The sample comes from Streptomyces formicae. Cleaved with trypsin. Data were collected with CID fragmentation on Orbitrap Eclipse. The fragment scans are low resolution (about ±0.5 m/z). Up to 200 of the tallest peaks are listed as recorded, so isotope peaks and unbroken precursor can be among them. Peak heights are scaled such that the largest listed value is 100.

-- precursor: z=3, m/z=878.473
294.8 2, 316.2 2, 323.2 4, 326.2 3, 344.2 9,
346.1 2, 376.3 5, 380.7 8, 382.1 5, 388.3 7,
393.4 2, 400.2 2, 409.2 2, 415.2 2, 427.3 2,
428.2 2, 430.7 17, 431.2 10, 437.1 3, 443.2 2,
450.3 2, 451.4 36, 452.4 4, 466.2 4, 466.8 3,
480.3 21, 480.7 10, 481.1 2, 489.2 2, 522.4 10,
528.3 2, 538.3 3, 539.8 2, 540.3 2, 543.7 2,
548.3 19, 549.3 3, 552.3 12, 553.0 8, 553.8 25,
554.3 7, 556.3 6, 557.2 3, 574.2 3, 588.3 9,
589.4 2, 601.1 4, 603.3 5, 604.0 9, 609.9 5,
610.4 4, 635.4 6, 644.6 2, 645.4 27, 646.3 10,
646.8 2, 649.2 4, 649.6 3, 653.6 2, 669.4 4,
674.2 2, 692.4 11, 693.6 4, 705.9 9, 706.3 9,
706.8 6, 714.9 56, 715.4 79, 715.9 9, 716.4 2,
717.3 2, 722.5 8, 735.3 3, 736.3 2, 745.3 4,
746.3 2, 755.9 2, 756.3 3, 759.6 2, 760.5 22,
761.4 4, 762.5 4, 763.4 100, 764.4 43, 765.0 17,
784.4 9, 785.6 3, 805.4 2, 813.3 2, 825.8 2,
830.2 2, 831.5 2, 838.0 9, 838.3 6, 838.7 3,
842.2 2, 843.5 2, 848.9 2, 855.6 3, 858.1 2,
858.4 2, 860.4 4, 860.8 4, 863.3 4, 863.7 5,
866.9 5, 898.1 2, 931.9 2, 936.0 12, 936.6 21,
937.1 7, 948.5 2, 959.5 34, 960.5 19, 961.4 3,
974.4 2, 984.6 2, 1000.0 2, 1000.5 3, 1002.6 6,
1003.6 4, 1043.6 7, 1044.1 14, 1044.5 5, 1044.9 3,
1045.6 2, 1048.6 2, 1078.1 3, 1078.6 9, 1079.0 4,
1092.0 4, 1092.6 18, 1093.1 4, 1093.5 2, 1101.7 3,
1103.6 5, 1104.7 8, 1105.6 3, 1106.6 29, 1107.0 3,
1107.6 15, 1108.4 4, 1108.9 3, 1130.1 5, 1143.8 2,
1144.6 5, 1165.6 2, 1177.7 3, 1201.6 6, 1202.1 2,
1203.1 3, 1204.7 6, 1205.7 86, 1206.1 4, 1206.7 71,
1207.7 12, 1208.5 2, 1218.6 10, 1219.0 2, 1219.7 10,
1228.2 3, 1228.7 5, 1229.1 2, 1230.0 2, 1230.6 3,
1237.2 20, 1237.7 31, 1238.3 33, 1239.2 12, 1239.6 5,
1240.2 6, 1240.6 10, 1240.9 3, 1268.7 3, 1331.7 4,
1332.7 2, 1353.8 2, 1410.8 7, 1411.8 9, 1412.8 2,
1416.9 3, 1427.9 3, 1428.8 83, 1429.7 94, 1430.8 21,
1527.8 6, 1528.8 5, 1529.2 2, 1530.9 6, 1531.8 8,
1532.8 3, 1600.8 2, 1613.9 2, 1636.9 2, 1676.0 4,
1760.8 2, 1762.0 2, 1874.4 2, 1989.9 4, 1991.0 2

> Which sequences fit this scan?
[TMTpro]-AGDSGAPVFVPIDTEIDGHK[TMTpro] 0.99

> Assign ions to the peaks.
b6 = 763.4 | b10 = 1205.7 | y10 = 1428.8 | y10^2 = 715.4 | y1 = 451.4 | b8 = 959.5 | b9 = 1106.6 | y3 = 645.4 | y4 = 760.5 | b8^2 = 480.3 | b8 13C = 960.5 | b3 = 548.3 | b7^2 = 430.7 | y7^2 = 552.3 | y14^2 = 936.0 | b5 = 692.4 | y3 13C = 646.3 | y8 = 1218.6 | y2 = 588.3 | y10-H2O^2 = 705.9 | a9 = 1078.6 | y12^2 = 838.0 | y17^2 = 1043.6 | b13 = 1530.9 | y6 = 1002.6 | y11 = 1527.8 | y8-NH3 = 1201.6 | b4 = 635.4 | y7 = 1103.6 | b10^2 = 603.3 | b1 = 376.3 | y11 13C = 1528.8 | y4 13C = 761.4 | y1 13C = 452.4 | y6 13C = 1003.6 | b7 = 860.4 | b5 13C = 693.6 | y9 = 1331.7 | b3 13C = 549.3 | y2 13C = 589.4 | y9 13C = 1332.7